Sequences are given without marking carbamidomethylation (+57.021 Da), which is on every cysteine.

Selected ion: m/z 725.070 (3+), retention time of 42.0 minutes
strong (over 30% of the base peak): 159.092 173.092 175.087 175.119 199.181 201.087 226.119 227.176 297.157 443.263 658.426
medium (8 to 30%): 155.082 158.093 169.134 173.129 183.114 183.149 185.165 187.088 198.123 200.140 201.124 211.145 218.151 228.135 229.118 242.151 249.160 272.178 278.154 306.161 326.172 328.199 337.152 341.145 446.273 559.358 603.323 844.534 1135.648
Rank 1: ILLN[Deamidated]PQDKDGSFSVVITGLR
P(correct): 0.50
Close rivals: ILLNPQ[Deamidated]DKDGSFSVVITGLR (confidence 0.30); ILLNPQDKDGSFSVVITGLR at M+1 (confidence 0.05)
From protein: Polymeric immunoglobulin receptor (PIGR, P01833)
Fragment matches for the leading candidate:
158.093,y1-NH3+
175.119,y1+
199.181,a2+
227.176,b2+
326.172,internal LN[Deamidated]P
328.199,y3-NH3+
341.145,internal N[Deamidated]PQ
446.273,y4+
559.358,y5+
658.426,y6+
844.534,y8+
1135.648,y11+

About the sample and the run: The origin of the sample is Homo sapiens. Recorded for this sample: material: urinary exosomes. The proteins underwent trypsin digestion. The spectra were recorded with HCD fragmentation.